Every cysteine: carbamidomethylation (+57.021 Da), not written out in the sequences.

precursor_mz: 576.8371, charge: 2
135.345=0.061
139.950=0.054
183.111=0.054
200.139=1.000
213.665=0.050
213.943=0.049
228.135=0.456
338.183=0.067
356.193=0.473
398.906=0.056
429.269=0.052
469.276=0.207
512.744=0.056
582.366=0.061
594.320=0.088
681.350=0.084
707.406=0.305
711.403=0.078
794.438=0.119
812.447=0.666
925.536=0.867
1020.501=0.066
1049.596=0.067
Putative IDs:
1) NIITEIIHSI | 0.99
Modifications: none; Molecular formula: C52H89N13O16; Precursor error: +4.0 ppm; Share of listed intensity explained: 79%; Peptide ends: one end was not made by the enzyme; Order taken from the database: N1-I2, H8-I10
Identified fragments:
135.345=0.061 (none)
139.950=0.054 (none)
183.111=0.054 (none)
200.139=1.000 (a2+)
213.665=0.050 (none)
213.943=0.049 (none)
228.135=0.456 (b2+)
338.183=0.067 (y3-H2O+)
356.193=0.473 (y3+)
398.906=0.056 (none)
429.269=0.052 (none)
469.276=0.207 (y4+)
512.744=0.056 (none)
582.366=0.061 (y5+)
594.320=0.088 (none)
681.350=0.084 (none)
707.406=0.305 (none)
711.403=0.078 (y6+)
794.438=0.119 (y7-H2O+)
812.447=0.666 (y7+)
925.536=0.867 (y8+)
1020.501=0.066 (none)
1049.596=0.067 (none)

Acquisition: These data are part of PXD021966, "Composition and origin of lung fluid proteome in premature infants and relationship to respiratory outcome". Sample source (organism): Homo sapiens. Sample conditions: material: tracheal aspirate; clinical group: intubated premature infant with lung injury. The digest was prepared with trypsin. Instrument: Q Exactive; fragmentation: HCD.